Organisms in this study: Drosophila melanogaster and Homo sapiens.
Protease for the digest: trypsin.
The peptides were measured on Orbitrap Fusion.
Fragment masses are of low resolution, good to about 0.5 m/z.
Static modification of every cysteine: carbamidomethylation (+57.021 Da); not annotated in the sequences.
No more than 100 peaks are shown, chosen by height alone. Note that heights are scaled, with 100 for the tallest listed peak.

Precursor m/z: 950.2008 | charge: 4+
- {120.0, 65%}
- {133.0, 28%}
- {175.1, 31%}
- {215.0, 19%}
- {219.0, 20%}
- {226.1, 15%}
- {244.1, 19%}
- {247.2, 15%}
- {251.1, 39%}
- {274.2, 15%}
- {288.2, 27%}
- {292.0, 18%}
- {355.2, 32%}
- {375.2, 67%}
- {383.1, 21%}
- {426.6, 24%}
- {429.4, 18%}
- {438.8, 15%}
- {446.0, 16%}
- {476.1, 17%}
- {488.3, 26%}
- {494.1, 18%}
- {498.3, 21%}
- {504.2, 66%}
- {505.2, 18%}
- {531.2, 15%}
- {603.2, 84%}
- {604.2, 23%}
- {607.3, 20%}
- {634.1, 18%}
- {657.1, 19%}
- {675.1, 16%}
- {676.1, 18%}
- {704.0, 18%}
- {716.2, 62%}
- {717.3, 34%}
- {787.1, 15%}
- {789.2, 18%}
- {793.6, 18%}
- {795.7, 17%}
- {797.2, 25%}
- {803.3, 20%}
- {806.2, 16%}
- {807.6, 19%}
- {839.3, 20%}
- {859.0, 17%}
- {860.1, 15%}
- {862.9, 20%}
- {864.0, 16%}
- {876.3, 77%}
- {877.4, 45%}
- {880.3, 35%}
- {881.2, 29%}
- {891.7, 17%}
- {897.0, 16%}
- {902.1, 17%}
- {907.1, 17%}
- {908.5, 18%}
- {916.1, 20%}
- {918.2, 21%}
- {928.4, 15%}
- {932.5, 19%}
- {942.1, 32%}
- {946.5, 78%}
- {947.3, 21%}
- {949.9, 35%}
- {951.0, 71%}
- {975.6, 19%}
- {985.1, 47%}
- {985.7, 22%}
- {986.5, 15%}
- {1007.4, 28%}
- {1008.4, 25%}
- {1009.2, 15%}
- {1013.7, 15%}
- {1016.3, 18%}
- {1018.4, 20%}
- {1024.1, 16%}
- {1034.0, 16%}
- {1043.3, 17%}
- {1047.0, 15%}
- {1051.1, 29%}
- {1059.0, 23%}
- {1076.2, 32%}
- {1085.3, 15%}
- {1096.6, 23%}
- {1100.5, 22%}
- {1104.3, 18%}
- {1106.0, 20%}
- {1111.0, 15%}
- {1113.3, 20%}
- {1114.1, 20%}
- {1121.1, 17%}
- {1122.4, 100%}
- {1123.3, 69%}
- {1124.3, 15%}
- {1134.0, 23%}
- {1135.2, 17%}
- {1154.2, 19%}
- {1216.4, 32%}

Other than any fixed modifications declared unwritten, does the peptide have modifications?
No modifications to list.

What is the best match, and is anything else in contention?
1. DYSQLLEHLNLVKGDQDMQSDFVDMCIVESLR: 99%

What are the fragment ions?
120.0 [imm(F)], 175.1 [y(1)], 251.1 [a(2)], 288.2 [y(2)], 375.2 [y(3)], 438.8 [y(7)++], 494.1 [b(4) or b(8)++], 504.2 [y(4)], 505.2 [y(4) 13C], 603.2 [y(5)], 604.2 [y(5) 13C], 716.2 [y(6)], 717.3 [y(6) 13C], 876.3 [y(7)], 877.4 [y(7) 13C], 985.1 [b(17)++], 1007.4 [y(8)], 1122.4 [y(9)], 1123.3 [y(9) 13C]